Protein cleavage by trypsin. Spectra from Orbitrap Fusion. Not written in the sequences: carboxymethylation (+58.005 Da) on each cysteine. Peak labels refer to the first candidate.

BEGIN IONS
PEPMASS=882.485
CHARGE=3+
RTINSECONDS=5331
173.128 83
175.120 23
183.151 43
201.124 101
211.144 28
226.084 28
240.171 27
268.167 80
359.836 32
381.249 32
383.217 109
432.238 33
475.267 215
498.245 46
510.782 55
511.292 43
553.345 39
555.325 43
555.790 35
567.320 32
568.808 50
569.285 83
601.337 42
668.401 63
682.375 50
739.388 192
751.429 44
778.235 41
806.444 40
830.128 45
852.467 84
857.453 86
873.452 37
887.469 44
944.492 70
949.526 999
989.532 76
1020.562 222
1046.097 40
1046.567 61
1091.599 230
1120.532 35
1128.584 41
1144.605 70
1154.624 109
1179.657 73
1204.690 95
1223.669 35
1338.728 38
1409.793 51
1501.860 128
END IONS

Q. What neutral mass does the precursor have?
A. The neutral mass is 2644.433 Da, from (m/z − 1.00728) × 3.

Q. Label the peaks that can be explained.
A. 175.120 y1 +R, 383.217 y3 +AH, 498.245 y4 +D, 569.285 y5 +A, 739.388 y7 +GL, 852.467 y8 +L, 949.526 y9 +P, 475.267 y9++, 1020.562 y10 +A, 510.782 y10++, 1091.599 y11 +A, 1204.690 y12 +L, 1501.860 y15 +PSL, 751.429 y15++, 989.532 y19++, 1179.657 y23++, 201.124 b2 +SL, 668.401 b7, 1144.605 b11, 173.128 a2, 183.151 int. PL-CO, 211.144 int. PL, 268.167 int. PGL, 381.249 int. PGLL, 567.320 int. PLGLAD, 601.337 int. PGLLGY

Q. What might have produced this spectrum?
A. SLSPGLLGYQQPSLLAAPLGLADAHR (very strong)

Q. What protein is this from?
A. Nuclear factor of activated T-cells, cytoplasmic 2 (Nfatc2, Q60591), residues 759 to 784 (not unique: other genes encoding it, 1).

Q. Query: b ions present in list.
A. b2, b7 and b11.